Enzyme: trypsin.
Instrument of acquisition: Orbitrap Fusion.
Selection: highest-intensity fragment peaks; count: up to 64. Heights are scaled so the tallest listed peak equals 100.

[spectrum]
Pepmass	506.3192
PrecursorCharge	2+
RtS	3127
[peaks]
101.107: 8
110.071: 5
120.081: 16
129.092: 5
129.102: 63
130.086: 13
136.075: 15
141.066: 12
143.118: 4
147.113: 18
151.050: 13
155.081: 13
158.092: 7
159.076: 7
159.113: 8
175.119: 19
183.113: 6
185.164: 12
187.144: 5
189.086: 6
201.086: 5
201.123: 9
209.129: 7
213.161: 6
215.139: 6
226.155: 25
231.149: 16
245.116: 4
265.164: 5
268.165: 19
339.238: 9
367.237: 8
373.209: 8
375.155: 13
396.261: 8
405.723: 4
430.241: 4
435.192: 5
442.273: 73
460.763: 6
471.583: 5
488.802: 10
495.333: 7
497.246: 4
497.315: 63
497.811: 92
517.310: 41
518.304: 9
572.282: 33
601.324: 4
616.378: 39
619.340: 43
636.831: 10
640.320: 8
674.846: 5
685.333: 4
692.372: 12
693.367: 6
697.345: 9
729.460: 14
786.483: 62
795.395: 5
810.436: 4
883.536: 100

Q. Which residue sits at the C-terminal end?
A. R = arginine.

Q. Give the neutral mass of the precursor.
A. 1010.624 Da, found by subtracting 1.00728 from the m/z and multiplying the difference by 2.

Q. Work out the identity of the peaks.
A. 175.119 y_1 +R, 517.310 y_5, 616.378 y_6 +V, 729.460 y_7 +L, 786.483 y_8 +G, 883.536 y_9 +P, 442.273 y_9^2+, 226.155 b_2 +KP, 396.261 b_4 +GL, 495.333 b_5 +V, 158.092 y_1-17, 209.129 b_2-17, 265.164 b_3-18, 268.165 b_6-17^2+, 101.107 a_1, 497.315 parent-18^2+, 497.811 parent-17^2+, 141.066 internal-GT-18, 155.081 internal-PG, 159.076 internal-GT, 185.164 internal-LV-28, 213.161 internal-LV, 367.237 internal-PGLV

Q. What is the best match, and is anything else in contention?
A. KPGLVGTALR - 99%

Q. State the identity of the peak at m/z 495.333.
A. It is b_5 at m/z 495.333: the first 5 residues (KPGLV), charge 1+.